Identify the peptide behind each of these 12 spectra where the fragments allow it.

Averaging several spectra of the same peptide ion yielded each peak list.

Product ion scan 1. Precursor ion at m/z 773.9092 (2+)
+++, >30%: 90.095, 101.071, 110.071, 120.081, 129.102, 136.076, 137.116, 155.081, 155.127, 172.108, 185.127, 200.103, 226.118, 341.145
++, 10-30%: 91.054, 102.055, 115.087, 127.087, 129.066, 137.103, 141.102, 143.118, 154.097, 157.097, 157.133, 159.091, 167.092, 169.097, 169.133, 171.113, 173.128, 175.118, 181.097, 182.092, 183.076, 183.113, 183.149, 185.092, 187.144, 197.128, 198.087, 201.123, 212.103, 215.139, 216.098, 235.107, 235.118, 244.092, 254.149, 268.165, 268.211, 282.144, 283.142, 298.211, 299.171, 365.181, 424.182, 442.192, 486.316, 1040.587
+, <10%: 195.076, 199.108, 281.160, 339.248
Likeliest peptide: QAVTN(+0.98)PQNTLFAIK(+0.98) - speculative, 30%; or QAVTNPQN(+0.98)TLFAIK(+0.98) - speculative, 15%; or QAVTNPQ(+0.98)NTLFAIK(+0.98) - speculative, 15%
Too few site-determining ions to place the modification firmly.
Ion assignments for the first candidate: 200.10: b2, 299.17: b3, 182.09: b2-H2O, 183.08: b2-NH3, 281.16: b3-H2O, 282.14: b3-NH3, 101.07: a1, 172.11: a2, 120.08: F immonium

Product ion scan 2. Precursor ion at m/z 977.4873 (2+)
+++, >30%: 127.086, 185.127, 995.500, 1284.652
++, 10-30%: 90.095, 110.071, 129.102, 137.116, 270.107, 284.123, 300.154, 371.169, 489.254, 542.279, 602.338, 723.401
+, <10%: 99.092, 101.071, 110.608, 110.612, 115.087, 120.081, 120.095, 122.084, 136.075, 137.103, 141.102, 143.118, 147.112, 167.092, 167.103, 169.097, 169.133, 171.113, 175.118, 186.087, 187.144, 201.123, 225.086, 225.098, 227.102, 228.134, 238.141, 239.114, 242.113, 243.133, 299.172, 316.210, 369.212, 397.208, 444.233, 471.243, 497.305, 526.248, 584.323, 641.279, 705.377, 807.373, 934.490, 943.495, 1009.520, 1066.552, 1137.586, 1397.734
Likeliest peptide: MPDMK(-18.01)LFAGNATPELAQR(-18.01) - tentative, 60%; or NTASDQVTQHVHFVDKK - speculative, 15%
Different peptides fit this precursor.
Ion assignments for the first candidate: 101.07: Q immonium, 120.08: F immonium

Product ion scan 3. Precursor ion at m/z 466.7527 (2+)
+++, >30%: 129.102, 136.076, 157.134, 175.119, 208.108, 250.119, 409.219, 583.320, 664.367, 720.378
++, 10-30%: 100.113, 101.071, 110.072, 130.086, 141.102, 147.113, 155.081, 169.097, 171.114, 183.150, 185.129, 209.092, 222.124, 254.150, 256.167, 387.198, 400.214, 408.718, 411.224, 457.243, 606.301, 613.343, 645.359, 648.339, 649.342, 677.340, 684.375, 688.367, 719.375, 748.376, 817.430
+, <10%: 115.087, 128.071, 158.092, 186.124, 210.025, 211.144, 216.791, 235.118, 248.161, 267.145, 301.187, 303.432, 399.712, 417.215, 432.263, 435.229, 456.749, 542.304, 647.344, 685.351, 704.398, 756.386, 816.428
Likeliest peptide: ALAAGM(+15.99)GVAR - good, 90%
Chemical formula: C38H69N13O12S
Residues the ladder does not order: A1-L2, G5-A9
Ion assignments: 175.12: y1, 606.30: y6, 677.34: y7, 748.38: y8, 185.13: b2, 256.17: b3, 158.09: y1-NH3, 542.30: y6-CH4SO, 613.34: y7-CH4SO, 684.38: y8-CH4SO, 157.13: a2

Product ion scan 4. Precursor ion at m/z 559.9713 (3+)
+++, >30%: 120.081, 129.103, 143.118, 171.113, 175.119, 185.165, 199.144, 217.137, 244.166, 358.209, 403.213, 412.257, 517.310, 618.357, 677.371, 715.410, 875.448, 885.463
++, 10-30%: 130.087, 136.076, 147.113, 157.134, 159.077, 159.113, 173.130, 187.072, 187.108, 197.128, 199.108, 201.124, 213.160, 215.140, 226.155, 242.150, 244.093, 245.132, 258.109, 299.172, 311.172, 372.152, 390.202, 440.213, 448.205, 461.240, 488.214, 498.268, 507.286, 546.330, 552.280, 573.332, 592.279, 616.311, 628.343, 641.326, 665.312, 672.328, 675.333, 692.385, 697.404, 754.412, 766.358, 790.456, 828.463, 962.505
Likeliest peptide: (+71.04)-IKYAMIGDPTGALTR - good, 90%
Chemical formula: C74H124N20O22S
Residues the ladder does not order: I1-D8, G11-T14
Ion assignments: 175.12: y1, 517.31: y5, 618.36: y6, 715.41: y7, 358.21: y7^2, 697.40: y7-H2O, 157.13: a1, 136.08: Y immonium

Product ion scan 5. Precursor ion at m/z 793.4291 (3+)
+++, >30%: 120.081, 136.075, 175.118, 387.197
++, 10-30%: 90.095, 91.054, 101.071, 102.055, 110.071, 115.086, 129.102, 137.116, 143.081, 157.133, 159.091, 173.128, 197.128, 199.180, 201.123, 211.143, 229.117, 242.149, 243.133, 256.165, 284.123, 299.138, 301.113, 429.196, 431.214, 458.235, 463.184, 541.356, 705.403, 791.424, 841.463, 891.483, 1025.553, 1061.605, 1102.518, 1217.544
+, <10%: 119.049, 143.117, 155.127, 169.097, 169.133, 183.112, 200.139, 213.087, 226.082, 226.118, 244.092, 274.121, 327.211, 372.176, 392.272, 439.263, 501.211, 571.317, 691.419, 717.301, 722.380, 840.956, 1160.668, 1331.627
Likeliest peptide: IEEVLTLALQNEPSGMQVVTAK(+8.01) - good, 90%
Chemical formula: C97[13C]6H176N24[15N]2O35S
Residues the ladder does not order: I1-E2, V4-E12, P13-S14, G15-V19, T20-A21
Ion assignments: 155.13: y1, 327.21: y3, 841.46: y8, 1025.55: y10, 243.13: b2, 372.18: b3, 137.12: y1-H2O, 101.07: Q immonium, 102.06: E immonium

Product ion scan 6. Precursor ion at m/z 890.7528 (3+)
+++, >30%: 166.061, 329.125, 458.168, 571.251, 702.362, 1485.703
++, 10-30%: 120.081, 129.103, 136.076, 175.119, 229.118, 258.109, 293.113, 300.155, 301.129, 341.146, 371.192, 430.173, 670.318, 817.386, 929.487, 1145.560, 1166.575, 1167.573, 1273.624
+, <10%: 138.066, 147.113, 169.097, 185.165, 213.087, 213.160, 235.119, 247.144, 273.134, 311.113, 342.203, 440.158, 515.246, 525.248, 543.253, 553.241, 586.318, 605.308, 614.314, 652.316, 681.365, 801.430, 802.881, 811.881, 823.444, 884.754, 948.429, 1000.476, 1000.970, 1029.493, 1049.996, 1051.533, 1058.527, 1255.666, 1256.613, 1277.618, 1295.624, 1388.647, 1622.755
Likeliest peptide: HY(+28.99)EIVFMVHPDQSEQVPGMIER - firm, 99%
Chemical formula: C117H176N32O36S2
Residues the ladder does not order: H1-I4, F6-V8, G18-E21
Ion assignments: 175.12: y1, 605.31: y5, 702.36: y6, 801.43: y7, 929.49: y8, 1058.53: y9, 1145.56: y10, 1273.62: y11, 1388.65: y12, 1485.70: y13, 1622.76: y14, 811.88: y14^2, 1000.48: y17^2, 1050.00: y18^2, 1256.61: y11-NH3, 802.88: y14-H2O^2, 884.75: precursor-H2O^3, 341.15: int. PDQ, 342.20: int. EIV, 515.25: int. FMVH, 120.08: F immonium, 136.08: Y immonium, 1000.97: y17^2 isotope

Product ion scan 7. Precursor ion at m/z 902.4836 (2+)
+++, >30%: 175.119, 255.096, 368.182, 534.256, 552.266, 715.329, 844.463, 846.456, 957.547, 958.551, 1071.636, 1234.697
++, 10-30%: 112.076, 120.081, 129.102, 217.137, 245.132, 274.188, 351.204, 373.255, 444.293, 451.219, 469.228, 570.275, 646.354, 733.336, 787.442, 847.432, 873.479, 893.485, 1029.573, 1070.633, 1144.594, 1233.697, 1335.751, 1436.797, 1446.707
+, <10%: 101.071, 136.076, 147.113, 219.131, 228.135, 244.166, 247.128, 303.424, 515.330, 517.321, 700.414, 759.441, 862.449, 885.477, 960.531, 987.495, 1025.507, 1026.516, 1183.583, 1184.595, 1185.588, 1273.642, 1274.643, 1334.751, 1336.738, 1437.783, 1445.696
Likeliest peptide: (+43.01)-PDITTYLLGSNAAAVVR - firm, 99%
Chemical formula: C79H130N22O26
Residues the ladder does not order: P1-T4, N11-A12
Ion assignments: 175.12: y1, 274.19: y2, 373.26: y3, 444.29: y4, 515.33: y5, 700.41: y7, 787.44: y8, 844.46: y9, 957.55: y10, 1070.63: y11, 1233.70: y12, 1334.75: y13, 893.49: precursor-H2O^2, 136.08: Y immonium

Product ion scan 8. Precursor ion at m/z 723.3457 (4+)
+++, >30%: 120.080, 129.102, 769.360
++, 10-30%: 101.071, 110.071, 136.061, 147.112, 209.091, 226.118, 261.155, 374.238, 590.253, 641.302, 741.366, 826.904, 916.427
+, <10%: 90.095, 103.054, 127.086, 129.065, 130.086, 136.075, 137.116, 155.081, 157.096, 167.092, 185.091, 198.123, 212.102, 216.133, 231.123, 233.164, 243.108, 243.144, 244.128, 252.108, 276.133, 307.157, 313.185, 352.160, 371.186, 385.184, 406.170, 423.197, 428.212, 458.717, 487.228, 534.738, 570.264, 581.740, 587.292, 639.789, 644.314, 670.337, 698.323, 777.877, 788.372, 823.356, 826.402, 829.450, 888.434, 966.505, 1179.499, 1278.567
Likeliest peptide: GAFAMGGMAAFIPSK(+114.04)DEEHNNQVLNK - good, 90%
Chemical formula: C124H192N36O40S2
Residues the ladder does not order: G1-A2, A4-E18, N20-V23
Ion assignments: 147.11: y1, 261.16: y2, 374.24: y3, 829.45: y7, 966.51: y8, 129.07: b2, 276.13: b3, 129.10: y1-H2O, 130.09: y1-NH3, 243.14: y2-H2O, 244.13: y2-NH3, 101.07: a2, 110.07: H immonium, 120.08: F immonium

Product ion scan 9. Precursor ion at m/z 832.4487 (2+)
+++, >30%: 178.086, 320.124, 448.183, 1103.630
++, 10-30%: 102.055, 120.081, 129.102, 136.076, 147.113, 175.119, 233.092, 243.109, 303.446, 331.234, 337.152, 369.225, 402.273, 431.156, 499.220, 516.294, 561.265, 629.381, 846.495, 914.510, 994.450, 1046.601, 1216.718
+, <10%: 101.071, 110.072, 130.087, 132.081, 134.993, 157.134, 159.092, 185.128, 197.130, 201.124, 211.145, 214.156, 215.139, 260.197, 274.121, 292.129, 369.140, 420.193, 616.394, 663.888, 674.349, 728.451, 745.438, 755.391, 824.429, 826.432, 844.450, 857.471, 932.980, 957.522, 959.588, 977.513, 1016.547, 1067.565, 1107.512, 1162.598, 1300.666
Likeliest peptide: (+58.01)-FNQIGSLTETLAAIK - firm, 99%
Chemical formula: C74H122N18O25
Residues the ladder does not order: F1-N2, T10-L11
Ion assignments: 147.11: y1, 260.20: y2, 331.23: y3, 402.27: y4, 616.39: y6, 745.44: y7, 846.50: y8, 959.59: y9, 1046.60: y10, 1103.63: y11, 1216.72: y12, 320.12: b2, 448.18: b3, 561.27: b4, 129.10: y1-H2O, 130.09: y1-NH3, 663.89: y13-H2O^2, 431.16: b3-NH3, 178.09: a1, 292.13: a2, 420.19: a3, 157.13: int. LA-CO, 185.13: int. LA, 197.13: int. LT-H2O, 201.12: int. SL, 215.14: int. LT, 243.11: int. NQ, 101.07: Q immonium, 102.06: E immonium, 120.08: F immonium

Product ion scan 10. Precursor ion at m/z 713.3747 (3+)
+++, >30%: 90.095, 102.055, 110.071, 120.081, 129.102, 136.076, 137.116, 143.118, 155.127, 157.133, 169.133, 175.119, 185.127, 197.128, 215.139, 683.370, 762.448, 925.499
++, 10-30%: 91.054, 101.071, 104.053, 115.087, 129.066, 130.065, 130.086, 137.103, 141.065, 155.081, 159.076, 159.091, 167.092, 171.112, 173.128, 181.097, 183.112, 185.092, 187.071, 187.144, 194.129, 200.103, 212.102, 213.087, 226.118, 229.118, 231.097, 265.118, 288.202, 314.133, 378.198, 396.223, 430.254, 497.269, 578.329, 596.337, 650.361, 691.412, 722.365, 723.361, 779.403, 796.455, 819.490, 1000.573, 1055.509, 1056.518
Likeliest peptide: EYLK(+8.01)LDDNTIEISVTPNR(+10.01) - good, 90%
Chemical formula: C80[13C]12H150N18[15N]6O33
Residues the ladder does not order: E1-I10, P16-N17
Ion assignments: 185.13: y1, 396.22: y3, 497.27: y4, 596.34: y5, 683.37: y6, 796.46: y7, 925.50: y8, 578.33: y5-H2O, 102.06: a1, 265.12: a2, 378.20: a3, 136.08: Y immonium

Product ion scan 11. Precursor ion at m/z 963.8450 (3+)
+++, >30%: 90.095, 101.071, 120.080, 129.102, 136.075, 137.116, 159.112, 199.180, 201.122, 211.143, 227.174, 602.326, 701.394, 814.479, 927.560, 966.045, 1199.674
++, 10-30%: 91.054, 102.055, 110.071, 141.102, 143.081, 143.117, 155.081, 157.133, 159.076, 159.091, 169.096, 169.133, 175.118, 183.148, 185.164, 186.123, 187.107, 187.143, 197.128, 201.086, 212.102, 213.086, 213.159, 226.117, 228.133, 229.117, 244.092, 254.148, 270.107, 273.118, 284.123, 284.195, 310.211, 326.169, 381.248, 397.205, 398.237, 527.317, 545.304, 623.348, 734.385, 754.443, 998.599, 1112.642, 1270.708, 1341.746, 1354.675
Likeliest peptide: IIGSGVGGITETDATLAAASNAILVGFN(+0.98)VR(+0.98) - speculative, 30%; or IIGSGVGGITETDATLAAASN(+0.98)AILVGFNVR(+0.98) - speculative, 30%
Too few site-determining ions to place the modification firmly.
Ion assignments for the first candidate: 227.17: b2, 284.20: b3, 527.32: b6, 754.44: b9, 159.08: y1-NH3, 623.35: b8-H2O, 1354.68: b15-H2O, 199.18: a2, 102.06: E immonium, 120.08: F immonium

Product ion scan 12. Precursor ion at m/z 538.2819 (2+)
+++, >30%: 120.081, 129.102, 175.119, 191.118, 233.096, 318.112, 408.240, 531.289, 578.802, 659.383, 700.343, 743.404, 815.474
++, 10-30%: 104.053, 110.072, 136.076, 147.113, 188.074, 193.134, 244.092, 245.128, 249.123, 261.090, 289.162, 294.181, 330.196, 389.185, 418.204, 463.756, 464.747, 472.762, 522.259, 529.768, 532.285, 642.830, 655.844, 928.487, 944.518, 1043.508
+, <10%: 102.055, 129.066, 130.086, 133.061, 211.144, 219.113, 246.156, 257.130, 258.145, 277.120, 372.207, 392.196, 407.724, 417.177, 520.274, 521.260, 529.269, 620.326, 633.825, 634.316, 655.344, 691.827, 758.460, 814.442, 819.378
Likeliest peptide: MEGVKLENR - firm, 99%
Chemical formula: C44H78N14O15S
Residues the ladder does not order: none
Ion assignments: 175.12: y1, 289.16: y2, 418.20: y3, 531.29: y4, 659.38: y5, 330.20: y5^2, 815.47: y7, 408.24: y7^2, 944.52: y8, 472.76: y8^2, 261.09: b2, 318.11: b3, 417.18: b4, 463.76: y8-H2O^2, 233.10: a2, 389.19: a4, 529.77: precursor-NH3^2, 102.06: E immonium, 104.05: M immonium, 532.29: y4 isotope

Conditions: The sample was taken from Escherichia coli. How were the ions fragmented? By HCD.